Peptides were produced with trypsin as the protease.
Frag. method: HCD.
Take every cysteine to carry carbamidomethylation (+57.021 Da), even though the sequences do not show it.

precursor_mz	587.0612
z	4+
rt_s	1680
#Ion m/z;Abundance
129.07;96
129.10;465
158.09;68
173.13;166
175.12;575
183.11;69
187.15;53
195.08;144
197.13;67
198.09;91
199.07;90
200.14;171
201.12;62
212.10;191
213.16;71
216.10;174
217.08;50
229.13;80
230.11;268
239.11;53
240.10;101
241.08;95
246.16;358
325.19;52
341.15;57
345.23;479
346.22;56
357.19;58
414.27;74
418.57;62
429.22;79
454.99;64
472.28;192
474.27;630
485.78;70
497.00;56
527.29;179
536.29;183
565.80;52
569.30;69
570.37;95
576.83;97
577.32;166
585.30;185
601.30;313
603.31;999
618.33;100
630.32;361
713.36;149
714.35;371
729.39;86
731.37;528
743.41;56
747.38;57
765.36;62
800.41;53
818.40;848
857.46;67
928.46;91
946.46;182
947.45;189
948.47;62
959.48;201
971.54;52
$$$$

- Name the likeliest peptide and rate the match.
  1. KNADTAKQLTVTQQSQEEVAR [0.99]

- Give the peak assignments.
  175.12,y1
246.16,y2
345.23,y3
474.27,y4
603.31,y5
731.37,y6
818.40,y7
946.46,y8
429.22,b4
601.30,b6
729.39,b7
857.46,b8
485.78,b9^2
536.29,b10^2
158.09,y1-17
229.13,y2-17
585.30,y5-18
713.36,y6-18
714.35,y6-17
357.19,y6-18^2
928.46,y8-18
800.41,y14-17^2
527.29,b10-18^2
576.83,b11-18^2
577.32,b11-17^2
173.13,internal TV-28
183.11,internal TV-18
198.09,internal QS-18
199.07,internal DT-18
200.14,internal AK
201.12,internal TV
212.10,internal TQ-18
216.10,internal QS
217.08,internal DT
230.11,internal TQ

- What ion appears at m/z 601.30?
  Assignment for m/z 601.30: b6, i.e. the first 6 residues (KNADTA), charge 1+.

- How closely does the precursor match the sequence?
  Calculated m/z: 587.0568; error: +7.4 ppm.

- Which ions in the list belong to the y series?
  y1, y2, y3, y4, y5, y6, y7 and y8.

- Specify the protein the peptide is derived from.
  Huntingtin-interacting protein 1-related protein (HIP1R, O75146), residues 467 to 487.